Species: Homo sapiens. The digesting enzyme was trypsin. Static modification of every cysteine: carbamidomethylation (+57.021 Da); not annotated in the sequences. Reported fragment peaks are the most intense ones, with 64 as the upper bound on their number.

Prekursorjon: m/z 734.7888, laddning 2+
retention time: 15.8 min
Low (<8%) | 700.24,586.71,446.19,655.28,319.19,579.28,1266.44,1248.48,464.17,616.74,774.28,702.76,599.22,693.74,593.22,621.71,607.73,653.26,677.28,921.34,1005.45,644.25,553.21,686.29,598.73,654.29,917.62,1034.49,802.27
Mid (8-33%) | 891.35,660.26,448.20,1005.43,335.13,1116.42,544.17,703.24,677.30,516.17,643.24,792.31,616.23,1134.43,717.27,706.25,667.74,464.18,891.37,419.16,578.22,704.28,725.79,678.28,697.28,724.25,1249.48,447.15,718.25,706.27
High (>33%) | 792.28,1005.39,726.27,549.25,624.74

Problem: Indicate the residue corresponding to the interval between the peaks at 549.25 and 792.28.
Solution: The separation is 243.03, consistent with tyrosine (Y) with phosphorylation at residue mass 243.03.

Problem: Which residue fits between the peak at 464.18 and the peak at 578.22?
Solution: Here the gap is 114.04, a match for asparagine (N) with its residue mass of 114.04.

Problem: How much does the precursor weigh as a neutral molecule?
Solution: In daltons, 1467.563, from (m/z − 1.00728) × 2.

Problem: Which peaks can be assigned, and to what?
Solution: 448.20 is y4, 549.25 is y5 +T, 792.28 is y6 +Y(+79.97), 891.35 is y7 +V, 446.19 is y7^2, 1005.39 is y8 +N, 1134.43 is y9 +E, 1248.48 is y10 +N, 624.74 is y10^2, 706.27 is y11^2 +Y, 335.13 is b3 +GYN, 464.18 is b4 +E, 578.22 is b5 +N, 677.28 is b6 +V, 774.28 is y6-H2O, 1116.42 is y9-H2O, 616.23 is y10-NH3^2, 697.28 is y11-H2O^2, 447.15 is b4-NH3, 660.26 is b6-NH3, 725.79 is p-H2O^2, 726.27 is p-NH3^2, 1249.48 is y10 M+1

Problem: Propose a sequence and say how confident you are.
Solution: GYNENVY(+79.97)TEDGK [99%]

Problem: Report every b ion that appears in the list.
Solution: b3, b4, b5 and b6.

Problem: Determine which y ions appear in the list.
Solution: y4, y5, y6, y7, y8, y9, y10 and y11.

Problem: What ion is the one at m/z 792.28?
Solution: mz=792.28; ion=y6; description=the last 6 residues (YTEDGK), charge 1+

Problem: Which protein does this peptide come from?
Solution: Mediator of RNA polymerase II transcription subunit 27 (MED27, Q6P2C8), residues 216 to 227.